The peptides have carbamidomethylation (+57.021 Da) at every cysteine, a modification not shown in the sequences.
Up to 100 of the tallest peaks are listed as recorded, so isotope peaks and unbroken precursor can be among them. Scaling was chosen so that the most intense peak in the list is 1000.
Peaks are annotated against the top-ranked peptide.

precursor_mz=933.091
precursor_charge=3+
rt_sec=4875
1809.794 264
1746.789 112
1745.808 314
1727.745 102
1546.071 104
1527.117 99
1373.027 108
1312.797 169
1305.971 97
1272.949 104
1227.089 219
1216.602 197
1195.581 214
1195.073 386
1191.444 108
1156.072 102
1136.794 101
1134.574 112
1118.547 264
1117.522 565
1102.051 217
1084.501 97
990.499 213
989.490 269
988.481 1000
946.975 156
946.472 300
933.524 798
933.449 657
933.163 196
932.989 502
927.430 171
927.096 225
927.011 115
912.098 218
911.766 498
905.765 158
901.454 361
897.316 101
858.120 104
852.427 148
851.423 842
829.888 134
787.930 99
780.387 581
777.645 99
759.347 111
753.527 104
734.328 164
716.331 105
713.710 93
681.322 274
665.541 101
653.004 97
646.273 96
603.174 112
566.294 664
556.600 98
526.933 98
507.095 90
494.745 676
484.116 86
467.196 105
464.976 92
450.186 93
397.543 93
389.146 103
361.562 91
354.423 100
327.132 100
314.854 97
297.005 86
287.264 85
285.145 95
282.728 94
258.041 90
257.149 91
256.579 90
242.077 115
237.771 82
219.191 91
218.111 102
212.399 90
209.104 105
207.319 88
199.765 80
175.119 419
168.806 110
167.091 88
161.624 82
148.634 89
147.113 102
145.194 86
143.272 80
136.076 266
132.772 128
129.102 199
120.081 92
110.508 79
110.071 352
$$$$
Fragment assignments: 110.071 = immonium H; 136.076 = immonium Y; 175.119 = y1; 209.104 = internal HA; 327.132 = b3-18; 494.745 = y8^2; 566.294 = y4; 681.322 = y5; 734.328 = b12^2; 780.387 = y6; 851.423 = y7; 852.427 = y7 13C; 911.766 = precursor-64^3; 912.098 = precursor-64^3 13C; 927.096 = precursor-18^3; 927.430 = precursor-18^3 13C; 946.472 = y15^2; 946.975 = y15^2 13C; 988.481 = y8; 989.490 = y8 13C; 990.499 = y8 13C2; 1117.522 = y9; 1195.073 = y20-64^2; 1195.581 = y20-64^2 13C; 1216.602 = y10; 1227.089 = y20^2; 1745.808 = b15-64; 1809.794 = b15
Ranked matches:
* ESQGEM(ox)IDRIEYNVEHAVDYVER [probable]
Elemental formula: C118H181N33O44S
Bonds covered: 11 of 22
Protein: Syntaxin-1A (STX1A, Q16623)
Location: 224-246
Species: Homo sapiens
Precursor neutral mass: 2796.251 Da
Residues whose order the peaks leave open: E1-Q3, G4-D8, R9-Y12, Y20-E22

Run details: The sample under study is from Homo sapiens. Experimental condition: clinical group: histologically normal; time: adult; material: frontal cortex; extract: basic reversed-phase peptide fractionation; method: basic reversed-phase fractionation, LTQ Orbitrap Elite; fraction: 12. The spectra were recorded with HCD fragmentation.